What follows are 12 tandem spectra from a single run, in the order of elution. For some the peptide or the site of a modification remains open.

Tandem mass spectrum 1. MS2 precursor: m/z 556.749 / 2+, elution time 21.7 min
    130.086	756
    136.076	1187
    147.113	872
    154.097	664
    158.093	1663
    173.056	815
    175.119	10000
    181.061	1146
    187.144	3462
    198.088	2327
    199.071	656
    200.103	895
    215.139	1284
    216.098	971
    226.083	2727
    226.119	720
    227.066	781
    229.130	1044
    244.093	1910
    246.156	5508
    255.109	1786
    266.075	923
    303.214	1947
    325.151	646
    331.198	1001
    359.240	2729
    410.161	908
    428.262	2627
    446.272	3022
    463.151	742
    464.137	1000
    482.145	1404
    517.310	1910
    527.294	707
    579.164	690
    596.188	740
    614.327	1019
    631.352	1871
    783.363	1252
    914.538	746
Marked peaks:
ion	m/z
y1-NH3	158.093
y1	175.119
a2	216.098
b2-H2O	226.083
b2-NH3	227.066
y2-NH3	229.130
b2	244.093
y2	246.156
b3-H2O	325.151
y3	359.240
y4-H2O	428.262
y4	446.272
b4-H2O	464.137
b4	482.145
y5	517.310
b5-NH3	579.164
b5	596.188
y6-NH3	614.327
y6	631.352
Candidate peptides:
  QDVDNASLAR, carrying an aluminium ion in place of three protons (+23.958 Da) at an undetermined site (0.90)

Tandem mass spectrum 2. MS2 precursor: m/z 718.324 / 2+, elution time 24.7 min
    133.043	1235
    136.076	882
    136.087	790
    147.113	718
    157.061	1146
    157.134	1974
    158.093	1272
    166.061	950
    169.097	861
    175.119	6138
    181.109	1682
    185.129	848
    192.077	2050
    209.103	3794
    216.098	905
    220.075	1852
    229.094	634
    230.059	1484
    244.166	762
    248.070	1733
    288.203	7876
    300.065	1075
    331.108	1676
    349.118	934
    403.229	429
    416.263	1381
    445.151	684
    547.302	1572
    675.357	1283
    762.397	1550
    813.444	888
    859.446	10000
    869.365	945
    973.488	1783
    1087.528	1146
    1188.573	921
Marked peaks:
ion	m/z
a1	133.043
y1-NH3	158.093
y1	175.119
int. TN	216.098
a2	220.075
int. NN	229.094
b2-H2O	230.059
b2	248.070
y2	288.203
b3-H2O	331.108
b3	349.118
y3	416.263
b4-H2O	445.151
y4	547.302
y5	675.357
y6	762.397
y7	859.446
y8	973.488
y9	1087.528
y10	1188.573
Candidate peptides:
  C(cam)STNNPSQMQLR (0.99)
PTMs: carbamidomethylation on C1 | Calculated monoisotopic mass: 1434.6344 Da | Order not shown by the fragments: C1-S2

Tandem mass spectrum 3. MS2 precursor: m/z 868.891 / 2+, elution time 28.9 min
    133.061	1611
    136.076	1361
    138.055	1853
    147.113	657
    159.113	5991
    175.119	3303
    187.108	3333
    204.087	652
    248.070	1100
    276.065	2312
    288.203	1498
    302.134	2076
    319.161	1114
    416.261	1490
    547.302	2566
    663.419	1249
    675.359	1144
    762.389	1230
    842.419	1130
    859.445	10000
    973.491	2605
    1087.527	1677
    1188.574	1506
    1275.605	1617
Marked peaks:
ion	m/z
a2	159.113
y1	175.119
b2	187.108
int. C(cam)S	248.070
int. DC(cam)	276.065
y2	288.203
b3	302.134
y3	416.261
y4	547.302
y5	675.359
y6	762.389
y7-NH3	842.419
y7	859.445
y8	973.491
y9	1087.527
y10	1188.574
y11	1275.605
Candidate peptides:
  SVDC(cam)STNNPSQMQLR (0.99)
PTMs: carbamidomethylation on C4 | Calculated monoisotopic mass: 1735.7618 Da | Order not shown by the fragments: S1-V2

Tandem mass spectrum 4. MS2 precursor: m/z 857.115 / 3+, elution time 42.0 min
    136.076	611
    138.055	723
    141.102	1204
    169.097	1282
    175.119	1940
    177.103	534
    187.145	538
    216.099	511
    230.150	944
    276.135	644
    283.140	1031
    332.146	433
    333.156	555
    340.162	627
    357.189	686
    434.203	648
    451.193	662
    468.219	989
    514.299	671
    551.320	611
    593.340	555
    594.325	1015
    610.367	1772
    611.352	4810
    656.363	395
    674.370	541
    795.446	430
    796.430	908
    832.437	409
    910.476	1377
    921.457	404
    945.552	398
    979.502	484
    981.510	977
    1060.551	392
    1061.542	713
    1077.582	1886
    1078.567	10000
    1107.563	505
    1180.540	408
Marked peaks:
ion	m/z
int. PA-CO	141.102
int. PA	169.097
y1	175.119
b2	230.150
int. FQ	276.135
int. PAN	283.140
int. TET	332.146
int. GFQ	333.156
int. PANG	340.162
int. TGFQ	434.203
int. PANGQ	468.219
y4	514.299
y5-NH3	594.325
y5	611.352
b6-H2O	656.363
b6	674.370
y7	796.430
b8	832.437
y8	910.476
b9	979.502
y9	981.510
y10-NH3	1061.542
y10	1078.567
b10	1107.563
Candidate peptides:
  TKTETITGFQVDAVPANGQPPIQ(deam)R (0.90)
PTMs: deamidation on Q23 | Calculated monoisotopic mass: 2568.3184 Da | Order not shown by the fragments: T1-K2, T3-I6, T7-G8, V11-V14, G18-Q19, P21-Q23

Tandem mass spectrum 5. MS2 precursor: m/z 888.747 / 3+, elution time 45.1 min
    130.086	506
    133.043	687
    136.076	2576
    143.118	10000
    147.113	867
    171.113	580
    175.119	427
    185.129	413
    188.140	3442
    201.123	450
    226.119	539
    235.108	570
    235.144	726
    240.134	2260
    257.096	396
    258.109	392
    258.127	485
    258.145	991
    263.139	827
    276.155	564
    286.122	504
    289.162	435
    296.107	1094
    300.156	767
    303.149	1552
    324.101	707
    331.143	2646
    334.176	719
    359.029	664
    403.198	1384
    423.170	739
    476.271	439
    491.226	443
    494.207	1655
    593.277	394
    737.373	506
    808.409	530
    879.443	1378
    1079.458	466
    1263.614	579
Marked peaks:
ion	m/z
y1-NH3	130.086
Imm-C(cam)	133.043
Imm-Y	136.076
y1	147.113
y2-H2O	258.145
y2	276.155
y4	476.271
y7	737.373
y8	808.409
y9	879.443
Candidate peptides:
  KLC(cam)YVALDFENEMATAASSSSLEK (0.90)
PTMs: carbamidomethylation on C3 | Calculated monoisotopic mass: 2663.2459 Da | Order not shown by the fragments: K1-T15, S21-L22

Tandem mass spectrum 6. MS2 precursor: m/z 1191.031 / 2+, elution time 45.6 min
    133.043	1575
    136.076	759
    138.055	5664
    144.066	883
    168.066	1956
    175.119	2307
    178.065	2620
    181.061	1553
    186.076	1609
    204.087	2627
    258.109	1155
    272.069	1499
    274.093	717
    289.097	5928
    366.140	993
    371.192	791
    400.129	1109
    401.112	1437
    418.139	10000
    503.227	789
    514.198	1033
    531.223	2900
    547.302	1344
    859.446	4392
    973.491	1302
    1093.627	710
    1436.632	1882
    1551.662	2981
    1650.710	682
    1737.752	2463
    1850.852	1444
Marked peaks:
ion	m/z
a1	133.043
y1	175.119
int. QE	258.109
b2-NH3	272.069
b2	289.097
int. QEI	371.192
b3-H2O	400.129
b3-NH3	401.112
b3	418.139
a4	503.227
b4-NH3	514.198
b4	531.223
y4	547.302
y7	859.446
y8	973.491
y12	1436.632
y13	1551.662
y14	1650.710
y15	1737.752
y16	1850.852
Candidate peptides:
  C(cam)QEILSVDC(cam)STN(deam)NPSQMQLR (0.90)
PTMs: carbamidomethylation on C1, carbamidomethylation on C9 and deamidation on N12 | Calculated monoisotopic mass: 2380.0457 Da | Order not shown by the fragments: C1-Q2, C9-N12, P14-Q16, M17-L19

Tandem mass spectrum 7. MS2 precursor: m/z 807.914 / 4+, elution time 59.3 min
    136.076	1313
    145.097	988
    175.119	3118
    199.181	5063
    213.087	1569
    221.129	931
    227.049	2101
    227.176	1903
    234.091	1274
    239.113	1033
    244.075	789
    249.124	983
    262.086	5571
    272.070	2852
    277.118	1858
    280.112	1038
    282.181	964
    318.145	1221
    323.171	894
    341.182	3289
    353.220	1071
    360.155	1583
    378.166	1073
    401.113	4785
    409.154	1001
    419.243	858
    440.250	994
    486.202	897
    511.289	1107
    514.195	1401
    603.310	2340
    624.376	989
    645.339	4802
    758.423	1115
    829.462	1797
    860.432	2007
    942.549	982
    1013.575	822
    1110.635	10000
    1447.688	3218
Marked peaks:
ion	m/z
y1	175.119
int. PD	213.087
int. TF-CO	221.129
a2	234.091
int. TH	239.113
b2-H2O	244.075
int. TF	249.124
b2	262.086
int. FE	277.118
int. PAL	282.181
y5^2	323.171
int. PDK	341.182
int. PALA	353.220
int. FPD	360.155
int. FET	378.166
b3	409.154
y3	419.243
int. PDKV	440.250
int. PDKVA	511.289
int. PDKVAI	624.376
y5	645.339
y6	758.423
y7	829.462
y8	942.549
y9	1013.575
y10	1110.635
Candidate peptides:
  TC(cam)FETFPDKVAIQLNDTHPALAIPELMR via the M+1 peak (0.90)
PTMs: carbamidomethylation on C2 | Calculated monoisotopic mass: 3226.6155 Da | Order not shown by the fragments: T1-C2, E4-H18, P24-E25, L26-M27

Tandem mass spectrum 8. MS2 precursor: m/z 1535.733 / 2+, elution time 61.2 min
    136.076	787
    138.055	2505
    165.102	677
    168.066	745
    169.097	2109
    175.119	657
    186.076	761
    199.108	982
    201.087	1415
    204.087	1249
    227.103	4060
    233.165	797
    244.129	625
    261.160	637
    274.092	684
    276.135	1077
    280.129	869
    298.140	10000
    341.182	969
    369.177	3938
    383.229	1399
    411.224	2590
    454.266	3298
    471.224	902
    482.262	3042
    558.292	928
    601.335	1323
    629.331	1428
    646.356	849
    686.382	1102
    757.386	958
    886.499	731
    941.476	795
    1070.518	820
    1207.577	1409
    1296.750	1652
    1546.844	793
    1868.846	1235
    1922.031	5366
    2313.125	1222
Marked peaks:
ion	m/z
b2	169.097
int. PE-CO	199.108
int. EA	201.087
int. PE	227.103
int. LF-CO	233.165
int. LF	261.160
int. FQ	276.135
b3-H2O	280.129
b3	298.140
a4	341.182
b4	369.177
int. PEAL	411.224
a5	454.266
b5	482.262
int. PEALF	558.292
a6	601.335
b6	629.331
b7	757.386
b9	941.476
y9	1070.518
y10	1207.577
y17	1868.846
Candidate peptides:
  APEALFQPSFLGMESSGIHETTFNSIMK via the M+1 peak (0.85)
  APEALFQ(deam)PSFLGMESSGIHETTFNSIMK (0.05)
Either deamidation, or the instrument picked a heavier isotope.
PTMs: none | Calculated monoisotopic mass: 3068.4623 Da | Order not shown by the fragments: A1-P2, P8-S9, F10-L11, G12-I18, E20-K28

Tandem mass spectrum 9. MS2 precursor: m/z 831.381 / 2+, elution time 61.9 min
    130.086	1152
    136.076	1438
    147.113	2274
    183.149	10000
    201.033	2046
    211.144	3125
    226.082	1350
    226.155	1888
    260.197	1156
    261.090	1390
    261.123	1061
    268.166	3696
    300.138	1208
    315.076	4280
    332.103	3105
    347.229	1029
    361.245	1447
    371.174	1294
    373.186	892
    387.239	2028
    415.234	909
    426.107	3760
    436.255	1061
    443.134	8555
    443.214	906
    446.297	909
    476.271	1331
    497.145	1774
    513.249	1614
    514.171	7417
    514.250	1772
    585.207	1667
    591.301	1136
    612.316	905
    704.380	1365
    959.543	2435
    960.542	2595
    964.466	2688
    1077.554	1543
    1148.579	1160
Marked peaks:
ion	m/z
y1-NH3	130.086
y1	147.113
b2	201.033
y2	260.197
int. ME	261.090
b3	315.076
y3	361.245
b4-NH3	426.107
b4	443.134
y4	476.271
b5-NH3	497.145
b5	514.171
b6	585.207
y5	591.301
y6	704.380
y8	964.466
y9	1077.554
y10	1148.579
Candidate peptides:
  C(pyrocam)GNQAAIMELDDTLK (0.75)

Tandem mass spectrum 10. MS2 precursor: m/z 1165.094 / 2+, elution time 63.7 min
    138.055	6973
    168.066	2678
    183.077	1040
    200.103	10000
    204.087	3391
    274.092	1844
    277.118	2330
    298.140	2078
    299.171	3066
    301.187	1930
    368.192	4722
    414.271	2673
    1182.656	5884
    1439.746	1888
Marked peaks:
ion	m/z
b2-NH3	183.077
b2	200.103
int. FE	277.118
int. AEP	298.140
b3	299.171
y3	301.187
b4-H2O	368.192
y4	414.271
y11	1182.656
y14	1439.746
Candidate peptides:
  AQVSVFEEGAEPEAMLQVLGPK (0.90)
PTMs: none | Calculated monoisotopic mass: 2328.1671 Da | Order not shown by the fragments: A1-Q2, S4-E8, G9-E11, P12-V18, G20-K22

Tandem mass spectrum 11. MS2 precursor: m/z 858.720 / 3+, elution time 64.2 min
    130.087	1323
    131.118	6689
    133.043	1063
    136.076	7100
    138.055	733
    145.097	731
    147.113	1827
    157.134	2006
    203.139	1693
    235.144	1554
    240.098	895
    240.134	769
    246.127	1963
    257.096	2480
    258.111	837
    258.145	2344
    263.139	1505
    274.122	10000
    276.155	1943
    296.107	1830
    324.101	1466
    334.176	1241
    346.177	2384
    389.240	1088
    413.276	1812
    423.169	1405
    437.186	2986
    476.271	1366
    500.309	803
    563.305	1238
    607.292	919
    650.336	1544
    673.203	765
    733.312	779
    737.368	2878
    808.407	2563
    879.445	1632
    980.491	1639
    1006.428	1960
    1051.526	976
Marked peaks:
ion	m/z
y1-NH3	130.087
Imm-C(cam)	133.043
Imm-Y	136.076
y1	147.113
int. YV-CO	235.144
int. EQ-H2O	240.098
a2	246.127
int. EQ	258.111
y2-H2O	258.145
int. YV	263.139
b2	274.122
y2	276.155
int. C(cam)Y-CO	296.107
int. C(cam)Y	324.101
int. YVA	334.176
y3	389.240
int. C(cam)YV	423.169
b3	437.186
y4	476.271
y5	563.305
b5	607.292
y6	650.336
y7	737.368
y8	808.407
y9	879.445
y10	980.491
b8	1006.428
y11	1051.526
Candidate peptides:
  LC(cam)YVALDFEQEMATAASSSSLEK, carrying an aluminium ion in place of three protons (+23.958 Da) at an undetermined site (0.90)

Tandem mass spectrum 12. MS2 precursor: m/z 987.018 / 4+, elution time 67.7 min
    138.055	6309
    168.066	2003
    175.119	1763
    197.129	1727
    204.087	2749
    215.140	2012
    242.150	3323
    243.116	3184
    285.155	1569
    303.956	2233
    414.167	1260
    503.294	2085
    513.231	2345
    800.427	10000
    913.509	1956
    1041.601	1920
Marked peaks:
ion	m/z
y1	175.119
int. TL-H2O	197.129
int. TL	215.140
b3	242.150
int. GLN	285.155
y4	503.294
int. PTNEA	513.231
y7	800.427
y8	913.509
y9	1041.601
Candidate peptides:
  AAVAASGLNTLLEGDGQFTLLAPTNEAFEKIPAETLNR via the M+2 peak (0.40)
  AAVAASGLN(deam)TLLEGDGQFTLLAPTNEAFEKIPAETLNR via the M+1 peak (0.10)
  AAVAASGLNTLLEGDGQFTLLAPTN(deam)EAFEKIPAETLNR via the M+1 peak (0.10)
Either deamidation, or the instrument picked a heavier isotope.

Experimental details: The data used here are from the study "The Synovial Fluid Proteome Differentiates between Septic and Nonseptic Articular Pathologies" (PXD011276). The sample under study is from Equus caballus. Sample details: material: synovial fluid; health: healthy; collection: post mortem, abattoir; extract: ProteoMiner low-abundance protein enrichment, on-bead tryptic digest. Digestion of the proteins employed trypsin. MS instrument: Q Exactive.